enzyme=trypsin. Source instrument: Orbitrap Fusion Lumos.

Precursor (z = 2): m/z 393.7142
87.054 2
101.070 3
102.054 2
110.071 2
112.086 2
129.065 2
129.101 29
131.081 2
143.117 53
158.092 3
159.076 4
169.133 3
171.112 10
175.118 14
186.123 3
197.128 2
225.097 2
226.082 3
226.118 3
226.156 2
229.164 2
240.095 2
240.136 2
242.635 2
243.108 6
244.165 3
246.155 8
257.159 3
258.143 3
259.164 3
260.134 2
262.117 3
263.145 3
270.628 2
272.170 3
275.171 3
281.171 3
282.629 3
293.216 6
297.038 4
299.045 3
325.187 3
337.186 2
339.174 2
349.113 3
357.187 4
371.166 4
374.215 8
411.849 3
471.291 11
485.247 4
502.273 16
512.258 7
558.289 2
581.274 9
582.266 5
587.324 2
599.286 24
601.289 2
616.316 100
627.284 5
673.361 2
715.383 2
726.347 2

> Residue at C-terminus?
Arginine, written R.

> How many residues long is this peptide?
It has 7 residues.

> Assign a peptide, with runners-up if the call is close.
AVNQQAR
Estimated confidence: 0.99

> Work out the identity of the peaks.
y1	175.118
y2	246.155
y3	374.215
y4	502.273
y5	616.316
y6	715.383
b2	171.112
y1-NH3	158.092
y3-NH3	357.187
y4-NH3	485.247
y5-NH3	599.286
a2	143.117
a3	257.159
int NQ	243.108
int NQQ	371.166
imm N	87.054
imm Q	101.070
imm R-NH3	112.086

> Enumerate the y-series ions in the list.
y1, y2, y3, y4, y5 and y6.